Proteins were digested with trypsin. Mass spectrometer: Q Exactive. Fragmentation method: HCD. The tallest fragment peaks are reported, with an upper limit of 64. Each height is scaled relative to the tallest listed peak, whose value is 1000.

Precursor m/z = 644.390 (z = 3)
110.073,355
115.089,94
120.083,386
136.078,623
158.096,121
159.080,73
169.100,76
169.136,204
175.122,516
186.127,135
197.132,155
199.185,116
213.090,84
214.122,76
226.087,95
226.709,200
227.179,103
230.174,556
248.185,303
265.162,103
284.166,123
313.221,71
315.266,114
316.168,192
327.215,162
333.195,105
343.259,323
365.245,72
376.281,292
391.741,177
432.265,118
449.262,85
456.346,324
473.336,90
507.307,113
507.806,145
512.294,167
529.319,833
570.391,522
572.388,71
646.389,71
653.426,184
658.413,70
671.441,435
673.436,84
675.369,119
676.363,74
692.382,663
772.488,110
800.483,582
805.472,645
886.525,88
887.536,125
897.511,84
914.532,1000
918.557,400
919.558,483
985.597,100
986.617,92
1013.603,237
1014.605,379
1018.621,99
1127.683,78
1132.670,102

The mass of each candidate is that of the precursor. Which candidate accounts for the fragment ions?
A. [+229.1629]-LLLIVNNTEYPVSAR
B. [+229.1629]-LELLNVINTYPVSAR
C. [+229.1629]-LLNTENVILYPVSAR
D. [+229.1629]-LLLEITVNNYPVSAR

Answer: C

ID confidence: 99%
Assigned peaks:
ion	m/z
immonium Y	136.078
y1-17	158.096
int(SA)	159.080
int(PV-28)	169.136
y1	175.122
int(NV-28)	186.127
int(PV)	197.132
int(IL-28)	199.185
int(NV)	214.122
int(IL)	227.179
tag ion	230.174
y5^2+	265.162
int(PVS)	284.166
a1	315.266
y3-17	316.168
y3	333.195
b1	343.259
y4	432.265
b2	456.346
y5-17	512.294
y5	529.319
b3	570.391
b4-18	653.426
b4	671.441
y6	692.382
a5	772.488
b5	800.483
y7	805.472
a6	886.525
b6-17	897.511
b6	914.532
y8	918.557
a7	985.597
b7	1013.603